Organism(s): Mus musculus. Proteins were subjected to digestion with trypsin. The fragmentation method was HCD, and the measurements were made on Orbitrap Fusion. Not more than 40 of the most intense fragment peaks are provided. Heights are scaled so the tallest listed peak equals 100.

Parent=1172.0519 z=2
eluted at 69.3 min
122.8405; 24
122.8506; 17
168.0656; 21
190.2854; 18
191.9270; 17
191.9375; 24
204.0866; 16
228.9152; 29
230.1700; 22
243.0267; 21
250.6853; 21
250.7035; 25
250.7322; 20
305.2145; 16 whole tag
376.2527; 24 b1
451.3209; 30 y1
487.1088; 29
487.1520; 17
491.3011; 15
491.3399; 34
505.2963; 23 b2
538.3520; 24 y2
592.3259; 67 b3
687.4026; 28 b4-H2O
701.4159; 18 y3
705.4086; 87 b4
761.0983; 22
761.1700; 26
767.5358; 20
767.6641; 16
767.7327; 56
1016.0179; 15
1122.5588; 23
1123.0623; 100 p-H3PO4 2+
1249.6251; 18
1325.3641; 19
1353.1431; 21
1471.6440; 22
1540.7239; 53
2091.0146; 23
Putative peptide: (tmtpro)-AESLPS(ph)DEEGENYSK(tmtpro) - 0.99
Modifications: a TMTpro tag on the N-terminus, phosphorylation on S6 and a TMTpro tag on K15
Mass error: +3.4 ppm
Matched intensity: 37%
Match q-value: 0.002
Measured neutral mass: 2342.089 Da
Order taken from the database: P5-N12